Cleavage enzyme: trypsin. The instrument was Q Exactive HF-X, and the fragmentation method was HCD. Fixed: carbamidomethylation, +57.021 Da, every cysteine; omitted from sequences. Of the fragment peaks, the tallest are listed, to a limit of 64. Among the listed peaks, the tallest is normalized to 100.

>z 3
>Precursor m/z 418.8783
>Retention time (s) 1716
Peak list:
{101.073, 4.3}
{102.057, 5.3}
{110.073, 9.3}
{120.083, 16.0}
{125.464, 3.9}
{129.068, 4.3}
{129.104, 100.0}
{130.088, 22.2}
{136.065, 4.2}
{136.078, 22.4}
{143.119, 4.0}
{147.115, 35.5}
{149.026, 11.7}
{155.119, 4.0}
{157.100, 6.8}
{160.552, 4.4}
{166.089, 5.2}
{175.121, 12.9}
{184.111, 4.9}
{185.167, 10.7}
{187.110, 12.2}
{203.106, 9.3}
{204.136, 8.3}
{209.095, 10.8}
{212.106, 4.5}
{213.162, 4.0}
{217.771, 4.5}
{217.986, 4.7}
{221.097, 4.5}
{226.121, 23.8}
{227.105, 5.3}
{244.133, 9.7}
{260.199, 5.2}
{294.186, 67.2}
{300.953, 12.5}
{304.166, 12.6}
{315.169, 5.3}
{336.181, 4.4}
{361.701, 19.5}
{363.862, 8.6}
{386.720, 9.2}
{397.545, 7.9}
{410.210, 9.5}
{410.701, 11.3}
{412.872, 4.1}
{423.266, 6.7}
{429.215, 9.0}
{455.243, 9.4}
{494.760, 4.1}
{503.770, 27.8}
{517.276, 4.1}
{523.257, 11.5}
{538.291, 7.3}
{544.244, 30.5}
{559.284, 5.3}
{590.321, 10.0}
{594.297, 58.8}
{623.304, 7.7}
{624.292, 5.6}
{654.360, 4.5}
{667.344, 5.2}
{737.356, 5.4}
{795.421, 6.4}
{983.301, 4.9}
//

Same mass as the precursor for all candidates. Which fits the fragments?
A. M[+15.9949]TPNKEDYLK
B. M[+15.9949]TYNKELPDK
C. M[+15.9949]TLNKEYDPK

Choose A, M[+15.9949]TPNKEDYLK.

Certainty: 0.99
Annotated peaks: {"y1-18": 129.104, "y1": 147.115, "y8^2": 503.770, "imm(Y)": 136.078, "y1-17": 130.088, "y7^2": 455.243, "parent-64^3": 397.545, "y4": 538.291, "y3": 423.266, "y6": 795.421, "imm(E)": 102.057, "y2": 260.199, "y5": 667.344, "a2": 221.097, "y8^3": 336.181, "parent-18^3": 412.872, "y8-18^2": 494.760}